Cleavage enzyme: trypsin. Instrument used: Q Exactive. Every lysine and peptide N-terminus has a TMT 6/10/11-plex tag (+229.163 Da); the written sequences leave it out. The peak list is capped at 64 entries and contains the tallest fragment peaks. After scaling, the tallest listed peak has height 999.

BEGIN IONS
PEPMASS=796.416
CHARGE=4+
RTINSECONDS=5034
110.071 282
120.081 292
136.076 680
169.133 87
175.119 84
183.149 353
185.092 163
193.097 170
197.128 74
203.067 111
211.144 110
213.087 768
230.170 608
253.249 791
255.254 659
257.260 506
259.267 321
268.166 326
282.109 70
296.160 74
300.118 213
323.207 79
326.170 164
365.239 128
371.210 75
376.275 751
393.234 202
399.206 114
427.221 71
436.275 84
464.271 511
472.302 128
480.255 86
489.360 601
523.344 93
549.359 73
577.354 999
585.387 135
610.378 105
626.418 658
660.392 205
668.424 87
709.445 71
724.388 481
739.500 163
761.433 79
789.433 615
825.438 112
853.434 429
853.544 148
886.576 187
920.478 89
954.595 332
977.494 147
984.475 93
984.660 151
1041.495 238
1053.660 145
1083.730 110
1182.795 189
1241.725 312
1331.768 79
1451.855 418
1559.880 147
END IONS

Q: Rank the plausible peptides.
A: YALM[+15.9949]EMGYDSPDLPIGMVTNLHLK
Reliability: 99%
Next best: nothing close

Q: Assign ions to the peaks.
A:
mz,ion
110.071,imm H
136.076,imm Y
183.149,int(LP-28)
185.092,int(SP)
203.067,int(DS)
211.144,int(LP)
213.087,int(PD)
230.170,tag ion
268.166,int(PIG)
282.109,int(DSP-18)
300.118,int(DSP)
326.170,int(PDL)
365.239,a1
376.275,y1
393.234,b1
399.206,int(PIGM)
436.275,a2
464.271,b2
489.360,y2
549.359,a3
577.354,b3
626.418,y3
660.392,b4-64
724.388,b4
739.500,y4
789.433,b5-64
825.438,a5
853.434,b5
853.544,y5
920.478,b6-64
954.595,y6
977.494,b7-64
984.475,b6
1041.495,b7
1053.660,y7
1241.725,y9
1451.855,y11

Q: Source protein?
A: Poly [ADP-ribose] polymerase (KIW84_074439, A0A9D4VTX5, Pisum sativum), residues 472 to 495.